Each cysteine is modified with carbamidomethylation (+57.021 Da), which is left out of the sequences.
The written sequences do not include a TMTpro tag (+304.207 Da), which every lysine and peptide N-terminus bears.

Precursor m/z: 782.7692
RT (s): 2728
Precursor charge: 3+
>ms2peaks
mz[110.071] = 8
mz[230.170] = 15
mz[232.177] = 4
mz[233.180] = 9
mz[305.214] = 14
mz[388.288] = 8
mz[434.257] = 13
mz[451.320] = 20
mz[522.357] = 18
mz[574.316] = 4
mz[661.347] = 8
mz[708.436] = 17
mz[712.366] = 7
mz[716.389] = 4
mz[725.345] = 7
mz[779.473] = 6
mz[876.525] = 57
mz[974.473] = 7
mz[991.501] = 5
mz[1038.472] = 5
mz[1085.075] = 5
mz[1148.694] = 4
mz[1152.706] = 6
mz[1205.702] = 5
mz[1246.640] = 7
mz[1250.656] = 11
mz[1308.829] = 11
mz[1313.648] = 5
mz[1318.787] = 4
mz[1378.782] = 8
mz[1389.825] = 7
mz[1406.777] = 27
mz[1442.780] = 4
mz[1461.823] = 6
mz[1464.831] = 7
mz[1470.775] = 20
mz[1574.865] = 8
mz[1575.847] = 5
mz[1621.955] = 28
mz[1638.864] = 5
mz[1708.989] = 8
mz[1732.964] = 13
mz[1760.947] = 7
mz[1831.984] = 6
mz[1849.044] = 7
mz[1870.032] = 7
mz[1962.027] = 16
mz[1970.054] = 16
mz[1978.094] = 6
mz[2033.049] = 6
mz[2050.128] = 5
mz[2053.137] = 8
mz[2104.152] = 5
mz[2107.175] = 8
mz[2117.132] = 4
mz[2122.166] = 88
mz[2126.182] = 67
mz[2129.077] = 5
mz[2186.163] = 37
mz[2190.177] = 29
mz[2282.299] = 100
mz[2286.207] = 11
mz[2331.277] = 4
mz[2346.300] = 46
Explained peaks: 876.525 y5, 2346.300 p, 1621.955 y9, 1406.777 b8-CH4SO, 451.320 y1, 1470.775 b8, 522.357 y2, 708.436 y3, 305.214 intact tag, 434.257 b1, 1308.829 y6, 1574.865 b10-CH4SO, 1708.989 y10, 661.347 b4-CH4SO, 974.473 b7-CH4SO, 1760.947 b11-CH4SO, 1849.044 y12-CH4SO, 725.345 b4, 779.473 y4, 1831.984 b12-CH4SO, 1638.864 b10, 1038.472 b7, 574.316 b3-CH4SO, 1442.780 a8
Shortlist:
1. EGM(ox)SPSEKPAWAK (confidence 99%)
Precursor error: -0.6 ppm; Intensity explained: 38%; Cleavages seen: 9 of 12; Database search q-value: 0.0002; Species: Rattus norvegicus; Stretches of unproven order: G2-M3, P5-E7

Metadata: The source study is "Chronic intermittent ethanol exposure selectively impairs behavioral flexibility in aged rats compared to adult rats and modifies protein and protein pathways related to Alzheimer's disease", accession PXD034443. Species: Rattus norvegicus. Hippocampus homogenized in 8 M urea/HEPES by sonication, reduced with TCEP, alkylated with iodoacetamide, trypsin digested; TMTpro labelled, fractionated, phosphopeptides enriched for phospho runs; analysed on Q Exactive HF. Recorded for this sample: material: hippocampus; time: aged (70 weeks old at start); tmt mix: ethanol gavage and water gavage rats; fraction: 17. Enzyme: trypsin. Acquired on Q Exactive HF.